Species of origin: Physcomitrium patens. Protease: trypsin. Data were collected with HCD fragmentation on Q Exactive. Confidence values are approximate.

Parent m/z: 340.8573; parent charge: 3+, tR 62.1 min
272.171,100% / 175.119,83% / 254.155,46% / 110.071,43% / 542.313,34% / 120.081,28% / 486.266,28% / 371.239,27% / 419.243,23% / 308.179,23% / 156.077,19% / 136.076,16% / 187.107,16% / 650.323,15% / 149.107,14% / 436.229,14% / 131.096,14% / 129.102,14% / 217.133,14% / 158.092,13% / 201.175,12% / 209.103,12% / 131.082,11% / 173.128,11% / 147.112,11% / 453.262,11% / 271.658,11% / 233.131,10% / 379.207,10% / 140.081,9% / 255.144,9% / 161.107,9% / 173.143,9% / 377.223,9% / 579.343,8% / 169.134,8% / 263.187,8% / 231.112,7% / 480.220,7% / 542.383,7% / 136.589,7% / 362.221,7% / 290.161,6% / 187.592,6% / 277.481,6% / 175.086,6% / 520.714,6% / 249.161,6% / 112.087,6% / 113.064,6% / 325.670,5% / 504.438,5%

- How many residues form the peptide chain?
  A total of 10 residues.

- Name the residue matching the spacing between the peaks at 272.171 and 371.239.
  The two peaks differ by 99.068; this matches valine (V), residue mass 99.068.

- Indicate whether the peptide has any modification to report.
  No, none to report.

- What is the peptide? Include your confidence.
  GLHAGVDVPR (confidence 99%)

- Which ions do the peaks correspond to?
  110.071 -> Imm-H, 112.087 -> Imm-R-NH3, 136.589 -> y2++, 158.092 -> y1-NH3, 175.119 -> y1, 209.103 -> HA internal, 255.144 -> y2-NH3, 272.171 -> y2, 290.161 -> b3-H2O, 371.239 -> y3, 379.207 -> b4, 436.229 -> b5, 486.266 -> y4, 650.323 -> b7

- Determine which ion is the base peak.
  The ion y2 gives the peak at m/z 272.171; it corresponds to the last 2 residues (PR), charge 1+.